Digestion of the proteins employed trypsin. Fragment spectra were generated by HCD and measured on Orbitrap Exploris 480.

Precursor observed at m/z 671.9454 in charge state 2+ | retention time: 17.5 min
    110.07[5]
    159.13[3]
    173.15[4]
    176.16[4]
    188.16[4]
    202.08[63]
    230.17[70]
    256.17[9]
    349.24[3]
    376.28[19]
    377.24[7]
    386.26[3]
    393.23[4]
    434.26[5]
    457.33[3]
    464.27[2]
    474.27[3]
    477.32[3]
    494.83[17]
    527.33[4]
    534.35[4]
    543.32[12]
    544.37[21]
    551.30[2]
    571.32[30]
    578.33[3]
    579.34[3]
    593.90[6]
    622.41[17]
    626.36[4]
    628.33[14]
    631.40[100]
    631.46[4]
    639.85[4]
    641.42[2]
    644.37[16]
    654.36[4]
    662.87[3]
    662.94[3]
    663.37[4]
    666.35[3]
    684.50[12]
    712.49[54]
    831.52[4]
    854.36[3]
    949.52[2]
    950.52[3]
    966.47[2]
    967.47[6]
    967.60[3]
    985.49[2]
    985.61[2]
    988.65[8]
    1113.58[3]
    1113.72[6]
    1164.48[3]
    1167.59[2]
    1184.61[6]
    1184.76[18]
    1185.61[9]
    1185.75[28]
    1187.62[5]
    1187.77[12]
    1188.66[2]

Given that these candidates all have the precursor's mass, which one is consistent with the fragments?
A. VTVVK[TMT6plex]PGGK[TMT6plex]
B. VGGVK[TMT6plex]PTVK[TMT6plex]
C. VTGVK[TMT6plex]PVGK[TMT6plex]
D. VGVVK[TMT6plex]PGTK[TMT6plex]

D, that is, VGVVK[TMT6plex]PGTK[TMT6plex].

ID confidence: firm
Peaks accounted for: 376.28 (y1); 477.32 (y2); 534.35 (y3); 631.40 (y4); 988.65 (y5); 494.83 (y5++); 544.37 (y6++); 593.90 (y7++); 622.41 (y8++); 256.17 (b3); 712.49 (b5); 684.50 (a5); 662.94 (p-H2O++); 230.17 (whole tag)